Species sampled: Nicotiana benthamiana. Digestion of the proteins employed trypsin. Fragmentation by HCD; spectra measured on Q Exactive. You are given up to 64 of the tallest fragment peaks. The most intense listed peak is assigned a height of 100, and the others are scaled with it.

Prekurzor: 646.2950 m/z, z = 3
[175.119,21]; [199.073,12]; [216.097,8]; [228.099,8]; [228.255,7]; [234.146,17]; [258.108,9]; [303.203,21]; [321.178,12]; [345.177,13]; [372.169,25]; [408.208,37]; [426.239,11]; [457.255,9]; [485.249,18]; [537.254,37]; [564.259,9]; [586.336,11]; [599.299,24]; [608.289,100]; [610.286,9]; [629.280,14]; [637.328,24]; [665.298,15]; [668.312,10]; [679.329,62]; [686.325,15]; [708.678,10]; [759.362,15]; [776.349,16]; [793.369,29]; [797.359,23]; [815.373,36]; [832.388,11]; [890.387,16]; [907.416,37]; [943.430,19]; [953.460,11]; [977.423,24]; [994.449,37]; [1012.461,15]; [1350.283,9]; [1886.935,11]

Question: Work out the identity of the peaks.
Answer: 234.146 = y2 | 321.178 = y3 | 408.208 = y4 | 537.254 = y5 | 608.289 = y6 | 679.329 = y7 | 793.369 = y8 | 907.416 = y9 | 994.449 = y10 | 372.169 = b3 | 485.249 = b4 | 599.299 = b5 | 686.325 = b6 | 815.373 = b7 | 943.430 = b8 | 665.298 = b12^2 | 776.349 = y8-17 | 890.387 = y9-17 | 977.423 = y10-17 | 668.312 = b6-18 | 797.359 = b7-18 | 1012.461 = b9-18 | 457.255 = a4 | 216.097 = internal QS | 258.108 = internal EQ

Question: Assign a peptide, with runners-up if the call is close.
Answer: FSHLNSEQSNNAAESSSK [99%]

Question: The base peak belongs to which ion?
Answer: It is y6 at m/z 608.289: the last 6 residues (AESSSK), charge 1+.

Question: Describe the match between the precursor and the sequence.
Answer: Using the theoretical m/z of 646.2926, one obtains an error of +3.8 ppm.

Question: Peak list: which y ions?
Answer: y2, y3, y4, y5, y6, y7, y8, y9 and y10.

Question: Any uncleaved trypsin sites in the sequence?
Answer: None.